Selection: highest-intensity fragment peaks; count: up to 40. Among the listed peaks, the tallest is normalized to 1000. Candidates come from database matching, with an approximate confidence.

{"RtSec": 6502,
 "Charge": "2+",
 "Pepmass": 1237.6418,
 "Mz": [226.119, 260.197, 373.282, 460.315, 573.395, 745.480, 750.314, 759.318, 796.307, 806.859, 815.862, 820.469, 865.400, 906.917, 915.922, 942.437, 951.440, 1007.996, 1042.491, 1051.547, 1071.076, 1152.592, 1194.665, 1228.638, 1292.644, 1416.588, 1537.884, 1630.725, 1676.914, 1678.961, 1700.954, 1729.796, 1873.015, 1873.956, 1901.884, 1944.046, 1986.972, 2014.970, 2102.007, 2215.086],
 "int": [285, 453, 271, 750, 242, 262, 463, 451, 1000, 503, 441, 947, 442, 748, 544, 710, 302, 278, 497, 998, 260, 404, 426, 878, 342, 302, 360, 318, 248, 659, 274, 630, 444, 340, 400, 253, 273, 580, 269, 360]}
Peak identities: y2 = 260.197 | y3 = 373.282 | y4 = 460.315 | y5 = 573.395 | y7 = 745.480 | y15 = 1537.884 | y16 = 1700.954 | y18 = 1873.015 | y19 = 1944.046 | y21++ = 1051.547 | y23++ = 1152.592 | b15 = 1416.588 | b17 = 1630.725 | b18 = 1729.796 | b20 = 1901.884 | b21 = 2014.970 | b22 = 2102.007 | b23 = 2215.086 | a21 = 1986.972 | precursor-H2O++ = 1228.638
Top hit: AVSDASAGDYGSAIETLVTAISLIK plus a sodium ion in place of a proton (+21.982 Da), site not determined
Certainty: high
Taxon: Homo sapiens

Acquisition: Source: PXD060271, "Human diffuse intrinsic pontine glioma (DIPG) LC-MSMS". The biological source of the sample is Homo sapiens. Digestion of the proteins employed trypsin. Instrument: Q Exactive HF (fragmentation by HCD).